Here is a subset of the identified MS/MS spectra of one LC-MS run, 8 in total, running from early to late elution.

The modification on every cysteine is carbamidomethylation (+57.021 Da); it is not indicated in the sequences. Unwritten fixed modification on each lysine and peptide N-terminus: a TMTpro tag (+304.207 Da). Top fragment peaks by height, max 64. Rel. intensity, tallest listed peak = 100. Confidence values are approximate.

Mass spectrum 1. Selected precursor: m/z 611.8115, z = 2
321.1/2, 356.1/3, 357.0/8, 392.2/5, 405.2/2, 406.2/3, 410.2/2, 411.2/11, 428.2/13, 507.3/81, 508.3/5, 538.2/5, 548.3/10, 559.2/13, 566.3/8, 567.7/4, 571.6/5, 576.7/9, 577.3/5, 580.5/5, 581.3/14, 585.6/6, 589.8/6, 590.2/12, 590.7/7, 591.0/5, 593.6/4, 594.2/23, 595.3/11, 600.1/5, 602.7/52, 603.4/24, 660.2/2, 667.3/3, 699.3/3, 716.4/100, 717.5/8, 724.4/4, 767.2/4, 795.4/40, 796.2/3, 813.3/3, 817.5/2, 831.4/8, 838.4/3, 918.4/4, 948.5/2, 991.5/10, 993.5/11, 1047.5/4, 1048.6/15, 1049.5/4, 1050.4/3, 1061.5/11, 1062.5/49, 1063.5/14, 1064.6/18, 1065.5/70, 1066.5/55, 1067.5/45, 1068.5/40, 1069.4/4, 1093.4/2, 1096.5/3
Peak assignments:
  428.2 y4
  716.4 y7
  831.4 y8
  392.2 b1
  507.3 b2
  667.3 b3
  724.4 b4
  795.4 b5
  991.5 b7
  1048.6 b8
  411.2 y4-NH3
  699.3 y7-NH3
  813.3 y8-H2O
  602.7 precursor-H2O^2
  508.3 b2+i
  717.5 y7+i
  796.2 b5+i
  1049.5 b8+i
Likeliest peptide: SDCGAPVGR
Certainty: 0.99
Next best: none in contention

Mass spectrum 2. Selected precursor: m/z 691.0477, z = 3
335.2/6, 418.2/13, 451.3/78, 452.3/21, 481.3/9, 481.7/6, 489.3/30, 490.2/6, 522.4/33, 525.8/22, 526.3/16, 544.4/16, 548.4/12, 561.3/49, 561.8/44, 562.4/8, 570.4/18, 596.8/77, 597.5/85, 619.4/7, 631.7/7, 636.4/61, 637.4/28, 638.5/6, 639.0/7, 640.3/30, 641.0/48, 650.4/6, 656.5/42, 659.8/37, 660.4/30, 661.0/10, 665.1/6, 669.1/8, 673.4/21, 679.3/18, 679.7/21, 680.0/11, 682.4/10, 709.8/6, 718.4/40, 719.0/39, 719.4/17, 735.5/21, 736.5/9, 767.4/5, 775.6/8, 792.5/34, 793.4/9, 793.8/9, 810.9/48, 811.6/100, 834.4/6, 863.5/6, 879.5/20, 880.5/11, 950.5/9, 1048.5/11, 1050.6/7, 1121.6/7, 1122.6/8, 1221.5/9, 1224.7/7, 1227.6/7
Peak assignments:
  451.3 y1
  522.4 y2
  636.4 y3
  735.5 y4
  792.5 y5
  879.5 y6
  950.5 y7
  1050.6 b9
  525.8 b9^2
  1121.6 b10
  561.3 b10^2
  596.8 b11^2
  640.3 b12^2
  669.1 b13^2
  718.4 b14^2
  775.6 b15^2
  810.9 b16^2
  619.4 y3-NH3
  481.3 b8-H2O^2
  659.8 b13-H2O^2
  452.3 y1+i
  637.4 y3+i
  736.5 y4+i
  793.4 y5+i
  880.5 y6+i
Likeliest peptide: ATGASESAAAASGVNAK
Certainty: 0.99
Next best: none in contention

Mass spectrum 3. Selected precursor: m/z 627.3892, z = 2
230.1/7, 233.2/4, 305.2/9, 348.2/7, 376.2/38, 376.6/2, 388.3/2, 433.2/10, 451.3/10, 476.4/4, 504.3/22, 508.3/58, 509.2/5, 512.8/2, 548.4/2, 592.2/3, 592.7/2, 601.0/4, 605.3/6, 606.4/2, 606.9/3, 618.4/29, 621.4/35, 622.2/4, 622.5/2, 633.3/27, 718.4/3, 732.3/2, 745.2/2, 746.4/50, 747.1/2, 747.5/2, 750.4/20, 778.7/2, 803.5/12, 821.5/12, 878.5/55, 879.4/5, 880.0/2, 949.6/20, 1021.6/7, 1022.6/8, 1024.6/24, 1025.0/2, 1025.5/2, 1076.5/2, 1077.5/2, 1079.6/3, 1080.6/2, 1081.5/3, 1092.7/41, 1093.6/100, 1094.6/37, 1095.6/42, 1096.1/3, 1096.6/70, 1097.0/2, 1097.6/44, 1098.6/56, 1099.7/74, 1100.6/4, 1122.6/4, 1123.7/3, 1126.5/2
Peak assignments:
  451.3 y1
  508.3 y2
  621.4 y3
  750.4 y4
  821.5 y5
  878.5 y6
  376.2 b1
  433.2 b2
  504.3 b3
  633.3 b4
  746.4 b5
  803.5 b6
  348.2 a1
  476.4 a3
  605.3 a4
  718.4 a5
  618.4 precursor-H2O^2
  509.2 y2+i
  622.2 y3+i
  879.4 y6+i
Likeliest peptide: AGAELGK
Certainty: 0.99
Next best: none in contention

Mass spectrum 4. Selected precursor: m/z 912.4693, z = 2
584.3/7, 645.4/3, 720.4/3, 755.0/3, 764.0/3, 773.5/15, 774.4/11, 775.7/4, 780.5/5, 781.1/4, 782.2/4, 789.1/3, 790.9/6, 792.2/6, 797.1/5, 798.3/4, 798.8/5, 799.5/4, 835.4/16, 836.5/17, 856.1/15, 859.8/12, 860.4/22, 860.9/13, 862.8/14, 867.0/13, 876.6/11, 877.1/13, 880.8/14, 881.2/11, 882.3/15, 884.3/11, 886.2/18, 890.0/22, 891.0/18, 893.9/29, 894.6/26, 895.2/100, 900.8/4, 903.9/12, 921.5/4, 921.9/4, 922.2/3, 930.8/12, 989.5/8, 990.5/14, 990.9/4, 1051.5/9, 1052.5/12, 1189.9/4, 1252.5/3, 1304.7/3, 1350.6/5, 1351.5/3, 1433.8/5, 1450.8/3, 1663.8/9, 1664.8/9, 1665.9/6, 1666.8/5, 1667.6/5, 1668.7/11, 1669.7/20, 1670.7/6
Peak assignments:
  773.5 y7
  989.5 y9
  720.4 b4
  835.4 b5
  1051.5 b7
  1350.6 b10
  1351.5 b10+i
Likeliest peptide: SEQADTDEAVVSLR
Certainty: 0.90
Next best: none in contention

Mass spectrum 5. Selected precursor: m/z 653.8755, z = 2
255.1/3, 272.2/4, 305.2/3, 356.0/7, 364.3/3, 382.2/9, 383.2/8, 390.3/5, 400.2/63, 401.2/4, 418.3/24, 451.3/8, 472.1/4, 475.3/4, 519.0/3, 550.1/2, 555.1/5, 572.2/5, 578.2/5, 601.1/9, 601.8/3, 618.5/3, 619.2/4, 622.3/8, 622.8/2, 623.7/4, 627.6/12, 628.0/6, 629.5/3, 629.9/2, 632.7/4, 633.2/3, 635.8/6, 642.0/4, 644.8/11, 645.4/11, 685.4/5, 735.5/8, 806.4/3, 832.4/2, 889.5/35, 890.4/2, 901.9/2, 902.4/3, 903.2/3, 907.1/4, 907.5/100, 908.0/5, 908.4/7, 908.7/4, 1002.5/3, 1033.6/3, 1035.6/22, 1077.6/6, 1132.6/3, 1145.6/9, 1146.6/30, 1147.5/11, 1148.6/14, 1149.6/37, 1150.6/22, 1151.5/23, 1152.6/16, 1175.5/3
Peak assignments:
  272.2 y2
  400.2 y3
  572.2 y5
  685.4 y6
  832.4 y7
  889.5 y8
  418.3 b1
  475.3 b2
  622.3 b3
  735.5 b4
  907.5 b6
  1035.6 b7
  1132.6 b8
  255.1 y2-NH3
  382.2 y3-H2O
  390.3 a1
  644.8 precursor-H2O^2
  401.2 y3+i
  890.4 y8+i
Likeliest peptide: IGFIGDQPR
Certainty: 0.99
Next best: none in contention

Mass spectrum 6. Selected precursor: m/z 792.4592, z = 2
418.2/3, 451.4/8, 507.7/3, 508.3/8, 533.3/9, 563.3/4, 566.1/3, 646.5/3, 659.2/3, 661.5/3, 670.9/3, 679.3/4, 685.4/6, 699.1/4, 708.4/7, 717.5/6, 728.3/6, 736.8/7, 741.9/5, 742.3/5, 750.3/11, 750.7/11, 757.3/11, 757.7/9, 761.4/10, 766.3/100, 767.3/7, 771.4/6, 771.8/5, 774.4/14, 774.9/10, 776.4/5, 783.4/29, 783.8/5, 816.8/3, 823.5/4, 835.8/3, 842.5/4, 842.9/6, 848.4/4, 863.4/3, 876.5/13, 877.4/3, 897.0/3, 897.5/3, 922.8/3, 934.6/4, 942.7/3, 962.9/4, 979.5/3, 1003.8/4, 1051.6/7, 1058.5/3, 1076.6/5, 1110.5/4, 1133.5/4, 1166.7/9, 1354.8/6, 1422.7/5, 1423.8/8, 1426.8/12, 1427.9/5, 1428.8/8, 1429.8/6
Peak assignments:
  451.4 y1
  508.3 y2
  708.4 y4
  823.5 y5
  1051.6 y7
  1166.7 y8
  418.2 b1
  533.3 b2
  646.5 b3
  761.4 b4
  876.5 b5
  1076.6 b7
  1133.5 b8
  1058.5 b7-H2O
  848.4 a5
  783.4 precursor-H2O^2
  877.4 b5+i
Likeliest peptide: IDLDDTVGK
Certainty: 0.99
Next best: none in contention

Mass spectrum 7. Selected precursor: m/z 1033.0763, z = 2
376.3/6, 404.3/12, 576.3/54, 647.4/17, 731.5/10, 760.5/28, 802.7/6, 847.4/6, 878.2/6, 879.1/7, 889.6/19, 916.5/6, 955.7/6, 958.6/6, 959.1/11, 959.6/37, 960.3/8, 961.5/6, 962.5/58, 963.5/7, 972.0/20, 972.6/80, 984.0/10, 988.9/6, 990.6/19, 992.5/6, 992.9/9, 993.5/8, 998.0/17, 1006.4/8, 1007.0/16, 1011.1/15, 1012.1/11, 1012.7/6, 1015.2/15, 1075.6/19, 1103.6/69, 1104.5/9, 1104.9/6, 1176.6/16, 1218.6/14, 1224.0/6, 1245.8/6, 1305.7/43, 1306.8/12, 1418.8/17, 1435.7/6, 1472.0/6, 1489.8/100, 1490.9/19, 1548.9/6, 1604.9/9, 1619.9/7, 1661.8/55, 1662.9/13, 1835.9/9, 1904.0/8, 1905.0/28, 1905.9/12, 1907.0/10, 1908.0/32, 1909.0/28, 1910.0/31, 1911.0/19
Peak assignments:
  731.5 y7
  889.6 y9
  990.6 y10
  1103.6 y11
  1218.6 y12
  1305.7 y13
  1418.8 y14
  1489.8 y15
  1604.9 y16
  1661.8 y17
  404.3 b1
  576.3 b3
  647.4 b4
  760.5 b5
  847.4 b6
  962.5 b7
  1075.6 b8
  1176.6 b9
  1435.7 b12
  1548.9 b13
  1619.9 b14
  972.6 y10-H2O
  1472.0 y15-H2O
  1245.8 b10-H2O
  376.3 a1
  963.5 b7+i
  1104.5 y11+i
  1306.8 y13+i
  1490.9 y15+i
  1662.9 y17+i
Likeliest peptide: VGDAISDLTSATLAGTLR
Certainty: 0.99
Next best: none in contention

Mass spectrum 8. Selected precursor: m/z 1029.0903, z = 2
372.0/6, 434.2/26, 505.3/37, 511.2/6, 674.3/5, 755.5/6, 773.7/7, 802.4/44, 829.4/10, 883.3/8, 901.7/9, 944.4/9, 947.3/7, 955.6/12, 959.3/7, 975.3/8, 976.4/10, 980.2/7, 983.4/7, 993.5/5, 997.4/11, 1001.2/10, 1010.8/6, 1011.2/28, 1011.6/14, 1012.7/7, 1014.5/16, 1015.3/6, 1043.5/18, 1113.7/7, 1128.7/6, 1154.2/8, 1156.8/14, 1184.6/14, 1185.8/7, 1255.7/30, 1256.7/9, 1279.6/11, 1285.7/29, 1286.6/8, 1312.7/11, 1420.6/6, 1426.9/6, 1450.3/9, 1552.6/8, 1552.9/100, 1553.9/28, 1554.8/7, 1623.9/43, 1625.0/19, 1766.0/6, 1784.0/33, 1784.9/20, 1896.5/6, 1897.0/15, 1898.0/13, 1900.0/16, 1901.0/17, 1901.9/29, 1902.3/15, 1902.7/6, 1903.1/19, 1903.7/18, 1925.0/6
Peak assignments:
  802.4 y7
  1014.5 y9
  1113.7 y10
  1184.6 y11
  1285.7 y12
  1552.9 y15
  1623.9 y16
  434.2 b1
  505.3 b2
  944.4 b7
  1043.5 b8
  1156.8 b9
  1255.7 b10
  1312.7 b11
  1784.0 b15
  372.0 y3-NH3
  997.4 y9-NH3
  1766.0 b15-H2O
  1128.7 a9
  1015.3 y9+i
  1256.7 b10+i
  1286.6 y12+i
  1553.9 y15+i
  1625.0 y16+i
  1784.9 b15+i
Likeliest peptide: EAPGLTAVLVGLGWDVR
Certainty: 0.99
Next best: none in contention

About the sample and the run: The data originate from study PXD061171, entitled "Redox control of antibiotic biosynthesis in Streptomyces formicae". Biological source: Streptomyces formicae. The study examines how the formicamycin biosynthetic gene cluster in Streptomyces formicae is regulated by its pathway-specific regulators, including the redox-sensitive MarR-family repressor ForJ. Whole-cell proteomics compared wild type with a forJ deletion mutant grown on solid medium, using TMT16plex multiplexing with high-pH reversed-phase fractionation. The sample: material: whole-cell biomass; medium: SFM agar; time: 5 days growth. Digestion protease: trypsin. Precursors were fragmented using CID; instrument: Orbitrap Eclipse. Low-resolution MS/MS; allow 0.5 m/z on fragment masses.